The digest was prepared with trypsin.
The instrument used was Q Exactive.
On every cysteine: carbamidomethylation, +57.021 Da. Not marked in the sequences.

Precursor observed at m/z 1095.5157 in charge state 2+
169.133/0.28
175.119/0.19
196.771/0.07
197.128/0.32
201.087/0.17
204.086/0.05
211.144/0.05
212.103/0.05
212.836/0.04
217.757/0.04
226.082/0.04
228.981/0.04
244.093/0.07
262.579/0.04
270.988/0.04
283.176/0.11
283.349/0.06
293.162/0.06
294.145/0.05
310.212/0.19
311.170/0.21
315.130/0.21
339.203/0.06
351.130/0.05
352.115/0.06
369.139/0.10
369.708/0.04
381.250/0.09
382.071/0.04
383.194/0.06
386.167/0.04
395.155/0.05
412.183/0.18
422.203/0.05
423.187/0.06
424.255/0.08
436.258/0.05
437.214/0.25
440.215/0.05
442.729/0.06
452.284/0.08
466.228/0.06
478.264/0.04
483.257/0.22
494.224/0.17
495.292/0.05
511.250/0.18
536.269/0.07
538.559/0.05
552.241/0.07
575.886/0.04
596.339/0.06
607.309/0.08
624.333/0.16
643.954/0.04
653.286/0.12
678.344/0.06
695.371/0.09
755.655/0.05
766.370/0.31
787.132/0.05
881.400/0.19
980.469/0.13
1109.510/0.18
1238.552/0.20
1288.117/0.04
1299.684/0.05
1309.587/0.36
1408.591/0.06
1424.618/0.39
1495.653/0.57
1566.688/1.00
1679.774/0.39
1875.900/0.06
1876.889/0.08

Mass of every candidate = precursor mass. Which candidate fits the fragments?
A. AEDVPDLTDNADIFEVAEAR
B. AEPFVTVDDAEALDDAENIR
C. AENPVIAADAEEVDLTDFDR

C; AENPVIAADAEEVDLTDFDR. The b and y ions that match come to 2 for A, 2 for B and 21 for C.

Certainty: very high, 99%
Peak annotations:
175.119,y1
437.214,y3
552.241,y4
653.286,y5
766.370,y6
881.400,y7
980.469,y8
1109.510,y9
1238.552,y10
1309.587,y11
1424.618,y12
1495.653,y13
1566.688,y14
1679.774,y15
1875.900,y17
201.087,b2
315.130,b3
412.183,b4
511.250,b5
624.333,b6
695.371,b7
395.155,b4-NH3
494.224,b5-NH3
607.309,b6-NH3
678.344,b7-NH3
483.257,a5
596.339,a6
169.133,int(PV-CO)
197.128,int(PV)
212.103,int(NP)
226.082,int(EN-H2O)
244.093,int(EN)
310.212,int(PVI)
311.170,int(NPV)
381.250,int(PVIA)
424.255,int(NPVI)
440.215,int(ENPV)
452.284,int(PVIAA)
1876.889,y17 M+1